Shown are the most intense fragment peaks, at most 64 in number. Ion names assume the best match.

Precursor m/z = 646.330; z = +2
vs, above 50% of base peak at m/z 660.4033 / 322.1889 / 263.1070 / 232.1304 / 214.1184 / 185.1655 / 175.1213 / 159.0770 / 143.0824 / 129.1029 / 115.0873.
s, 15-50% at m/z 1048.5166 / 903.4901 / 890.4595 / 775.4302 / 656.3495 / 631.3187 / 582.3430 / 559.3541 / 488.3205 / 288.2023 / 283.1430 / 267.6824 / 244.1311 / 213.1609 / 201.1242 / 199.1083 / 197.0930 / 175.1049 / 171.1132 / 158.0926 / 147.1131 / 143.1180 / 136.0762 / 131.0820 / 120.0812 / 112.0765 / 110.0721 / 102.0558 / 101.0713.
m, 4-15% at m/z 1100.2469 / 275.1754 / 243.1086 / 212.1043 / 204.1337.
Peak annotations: 175.1213: y1 +R; 288.2023: y2 +I; 488.3205: y4 +SL; 559.3541: y5 +A; 660.4033: y6 +T; 775.4302: y7 +D; 890.4595: y8 +D; 1048.5166: y10 +GT; 143.0824: b2 +AA; 244.1311: b3 +T; 158.0926: y1-NH3; 322.1889: y6-NH3(2+); 283.1430: b4-H2O; 115.0873: a2; 131.0820: int. TG-CO; 159.0770: int. TG; 201.1242: int. SL
Possible peptides:
  AATGTDDTASLIR - firm, 99%
PTMs: none; Formula: C52H90N16O22; Theoretical neutral mass: 1290.6416 Da; Cleavages seen: 9 of 12; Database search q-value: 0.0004; Neutral mass: 1290.645 Da; Stretches of unproven order: G4-T5, S10-L11

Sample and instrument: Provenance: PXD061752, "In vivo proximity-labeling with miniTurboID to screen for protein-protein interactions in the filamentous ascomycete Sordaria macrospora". Material from Sordaria macrospora was analysed. The sample: material: mycelium, biotin affinity-enriched proteins; medium: Biomalt maize medium. The proteins were cleaved with trypsin. The peptides were measured on Q Exactive HF. Charge deconvolution was applied to those fragments whose charge was readable.